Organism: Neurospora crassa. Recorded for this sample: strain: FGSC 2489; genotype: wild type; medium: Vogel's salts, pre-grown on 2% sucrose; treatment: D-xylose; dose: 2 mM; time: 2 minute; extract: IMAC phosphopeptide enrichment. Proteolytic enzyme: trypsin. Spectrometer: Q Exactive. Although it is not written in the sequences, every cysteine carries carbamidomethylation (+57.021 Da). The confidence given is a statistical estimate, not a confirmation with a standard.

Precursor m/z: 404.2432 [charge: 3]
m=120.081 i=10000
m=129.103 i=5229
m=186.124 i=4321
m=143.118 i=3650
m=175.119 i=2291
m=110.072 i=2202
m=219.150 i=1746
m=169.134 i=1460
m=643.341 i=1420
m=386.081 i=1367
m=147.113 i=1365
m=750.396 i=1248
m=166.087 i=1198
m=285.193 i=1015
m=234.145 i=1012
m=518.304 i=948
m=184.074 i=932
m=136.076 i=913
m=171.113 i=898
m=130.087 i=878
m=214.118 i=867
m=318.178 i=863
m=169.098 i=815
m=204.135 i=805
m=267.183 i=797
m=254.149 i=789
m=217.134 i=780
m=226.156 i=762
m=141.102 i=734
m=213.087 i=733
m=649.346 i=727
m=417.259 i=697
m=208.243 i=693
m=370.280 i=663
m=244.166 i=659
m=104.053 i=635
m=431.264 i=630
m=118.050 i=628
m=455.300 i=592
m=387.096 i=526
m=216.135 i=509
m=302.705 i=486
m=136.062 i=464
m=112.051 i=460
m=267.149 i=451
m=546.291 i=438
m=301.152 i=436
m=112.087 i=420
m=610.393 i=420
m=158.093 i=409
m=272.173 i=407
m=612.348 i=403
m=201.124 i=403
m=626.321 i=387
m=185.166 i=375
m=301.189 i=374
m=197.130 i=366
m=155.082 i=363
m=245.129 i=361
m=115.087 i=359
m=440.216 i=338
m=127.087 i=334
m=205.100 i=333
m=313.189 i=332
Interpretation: AVGKVIPDLNGK
P(correct): 99%
Modifications: none
Intensity explained: 37%
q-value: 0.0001
Source protein: Glyceraldehyde-3-phosphate dehydrogenase (gpd-1, P54118)
Location: 215-226
Taxon: Neurospora crassa
Stretches of unproven order: A1-V2, G3-V5
Assigned peaks: 147.113 = y(1); 204.135 = y(2); 318.178 = y(3); 431.264 = y(4); 216.135 = y(4)^2+; 546.291 = y(5); 643.341 = y(6); 171.113 = b(2); 455.300 = b(5); 129.103 = y(1)-18; 130.087 = y(1)-17; 186.124 = y(2)-18; 301.152 = y(3)-17; 626.321 = y(6)-17; 219.150 = b(5)-18^2+; 143.118 = a(2); 285.193 = int. VGK; 440.216 = int. PDLN